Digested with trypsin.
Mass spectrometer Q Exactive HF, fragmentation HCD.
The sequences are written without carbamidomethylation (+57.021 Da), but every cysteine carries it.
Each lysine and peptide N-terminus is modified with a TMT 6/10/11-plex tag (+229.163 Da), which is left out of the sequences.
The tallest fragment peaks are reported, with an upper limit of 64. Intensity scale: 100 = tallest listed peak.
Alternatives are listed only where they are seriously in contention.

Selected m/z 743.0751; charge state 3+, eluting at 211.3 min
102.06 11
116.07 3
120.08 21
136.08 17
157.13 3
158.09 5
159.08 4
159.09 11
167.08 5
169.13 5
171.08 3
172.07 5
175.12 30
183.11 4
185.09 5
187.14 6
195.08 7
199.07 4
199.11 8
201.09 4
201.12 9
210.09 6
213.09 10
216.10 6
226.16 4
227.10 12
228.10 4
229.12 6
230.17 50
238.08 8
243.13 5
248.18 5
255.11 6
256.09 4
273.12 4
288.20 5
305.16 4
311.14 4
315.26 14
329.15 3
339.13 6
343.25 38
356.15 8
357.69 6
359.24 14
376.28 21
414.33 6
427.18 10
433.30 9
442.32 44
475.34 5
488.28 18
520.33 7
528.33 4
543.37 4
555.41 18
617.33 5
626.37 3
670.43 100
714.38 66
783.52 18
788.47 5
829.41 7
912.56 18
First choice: LVIDLETNGTIDPEEAIR (confident)
Theoretical neutral mass: 2226.1946 Da | Mass error: +4.0 ppm | Intensity explained: 75% | Backbone bonds with an ion: 13 of 17 | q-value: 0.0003 | Order taken from the database: T7-I11
Assignments:
175.12	y1+
288.20	y2+
359.24	y3+
488.28	y4+
617.33	y5+
714.38	y6+
357.69	y6++
829.41	y7+
343.25	b1+
442.32	b2+
555.41	b3+
670.43	b4+
783.52	b5+
912.56	b6+
158.09	y1-NH3+
315.26	a1+
414.33	a2+
159.08	internal-GT
172.07	internal-NG
185.09	internal-DP-CO
199.11	internal-PE-CO
201.09	internal-EA
201.12	internal-ID-CO
213.09	internal-DP
216.10	internal-TN
227.10	internal-PE
229.12	internal-ID
243.13	internal-LE
255.11	internal-TNG-H2O
273.12	internal-TNG
356.15	internal-PEE
427.18	internal-PEEA
102.06	imm E
230.17	tag ion